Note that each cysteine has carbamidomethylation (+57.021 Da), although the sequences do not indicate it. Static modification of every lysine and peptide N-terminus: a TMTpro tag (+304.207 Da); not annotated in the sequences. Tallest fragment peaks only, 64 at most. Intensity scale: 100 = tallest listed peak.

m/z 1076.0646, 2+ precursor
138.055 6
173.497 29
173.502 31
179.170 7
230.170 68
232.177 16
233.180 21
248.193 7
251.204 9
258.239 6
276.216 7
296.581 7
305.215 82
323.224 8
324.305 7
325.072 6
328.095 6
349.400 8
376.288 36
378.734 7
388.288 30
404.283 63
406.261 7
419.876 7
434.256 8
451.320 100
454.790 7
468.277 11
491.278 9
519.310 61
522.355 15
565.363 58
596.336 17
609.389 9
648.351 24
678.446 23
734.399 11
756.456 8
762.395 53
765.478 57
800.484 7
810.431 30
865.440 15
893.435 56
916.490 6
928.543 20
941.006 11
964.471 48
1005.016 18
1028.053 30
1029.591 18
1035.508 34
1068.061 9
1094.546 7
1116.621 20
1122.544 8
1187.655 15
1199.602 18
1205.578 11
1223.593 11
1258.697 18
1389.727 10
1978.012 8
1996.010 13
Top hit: VDENMAASTYSLNK - 0.99
Mods: only the fixed ones; Elemental formula: C80[13C]14H153N19[15N]4O31S; Share of listed intensity explained: 62%; Cleavages seen: 13 of 13; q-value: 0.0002; From protein: Protein TANC2 (Tanc2, F1LTE0); Position in protein: 228-241; Precursor neutral mass: 2150.115 Da; Stretches of unproven order: none
Peak assignments:
138.055 6 ?
173.497 29 ?
173.502 31 ?
179.170 7 ?
230.170 68 ?
232.177 16 ?
233.180 21 ?
248.193 7 ?
251.204 9 ?
258.239 6 ?
276.216 7 ?
296.581 7 ?
305.215 82 tag ion
323.224 8 ?
324.305 7 ?
325.072 6 ?
328.095 6 ?
349.400 8 ?
376.288 36 a1
378.734 7 ?
388.288 30 ?
404.283 63 b1
406.261 7 ?
419.876 7 ?
434.256 8 ?
451.320 100 y1
454.790 7 ?
468.277 11 ?
491.278 9 ?
519.310 61 b2
522.355 15 ?
565.363 58 y2
596.336 17 ?
609.389 9 ?
648.351 24 b3
678.446 23 y3
734.399 11 a4
756.456 8 ?
762.395 53 b4
765.478 57 y4
800.484 7 ?
810.431 30 ?
865.440 15 a5
893.435 56 b5
916.490 6 ?
928.543 20 y5
941.006 11 ?
964.471 48 b6
1005.016 18 ?
1028.053 30 ?
1029.591 18 y6
1035.508 34 b7
1068.061 9 ?
1094.546 7 a8
1116.621 20 y7
1122.544 8 b8
1187.655 15 y8
1199.602 18 ?
1205.578 11 b9-H2O
1223.593 11 b9
1258.697 18 y9
1389.727 10 y10
1978.012 8 ?
1996.010 13 ?

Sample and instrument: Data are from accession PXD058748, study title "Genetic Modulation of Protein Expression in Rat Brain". The material is from Rattus norvegicus. Sample details: material: whole brain. Digested with trypsin. The mass spectrometer used was Orbitrap Fusion, with HCD as the fragmentation method.